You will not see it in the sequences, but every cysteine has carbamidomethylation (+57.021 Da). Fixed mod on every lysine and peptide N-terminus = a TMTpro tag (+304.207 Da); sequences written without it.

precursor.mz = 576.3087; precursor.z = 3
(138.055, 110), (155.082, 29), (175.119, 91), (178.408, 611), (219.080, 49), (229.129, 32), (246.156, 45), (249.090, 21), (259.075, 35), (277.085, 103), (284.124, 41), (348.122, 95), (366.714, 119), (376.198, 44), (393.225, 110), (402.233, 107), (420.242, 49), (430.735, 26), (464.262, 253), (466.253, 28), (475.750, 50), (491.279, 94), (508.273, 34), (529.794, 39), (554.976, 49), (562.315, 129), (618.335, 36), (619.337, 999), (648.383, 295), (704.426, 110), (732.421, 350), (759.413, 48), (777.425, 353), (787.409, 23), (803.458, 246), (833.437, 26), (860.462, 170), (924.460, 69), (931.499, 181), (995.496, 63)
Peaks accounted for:
y1 175.119
y2 246.156
y3 393.225
y4 464.262
y6 648.383
y7 777.425
y8 924.460
y9 995.496
b1 420.242
b2 491.279
b3 562.315
b4 619.337
b5 732.421
b6 803.458
y2-NH3 229.129
y3-NH3 376.198
y7-H2O 759.413
y8-CH4SO 860.462
y9-CH4SO 931.499
a5 704.426
prec-CH4SO+++ 554.976
int AM(+15.99) 219.080
int M(+15.99)E-CO 249.090
int M(+15.99)E-H2O 259.075
int M(+15.99)E 277.085
int AM(+15.99)E 348.122
Likeliest peptide: DAAGIAM(+15.99)EAIAFAR (firm)
PTMs: oxidation on M7; Chemical formula: C69[13C]7H124N18[15N]2O23S; Precursor error: -0.1 ppm; Share of listed intensity explained: 76%; Backbone bonds with an ion: 12 of 13; Protein match: Signal recognition particle receptor subunit alpha (SRPRA, P08240); Species: Homo sapiens; Neutral mass: 1725.904 Da

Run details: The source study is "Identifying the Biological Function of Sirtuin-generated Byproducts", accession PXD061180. Sample from Homo sapiens. Sample conditions: strain: HCT116; material: cell lysate; extract: soluble fraction after 48-58 °C heat gradient; multiplexed treatments: water control, O-acetyl-ADP-ribose, ADP-ribose, nicotinamide, NAD, AMP (1 mM each). For digestion, trypsin was used. Fragmentation by HCD; spectra measured on Orbitrap Fusion Lumos.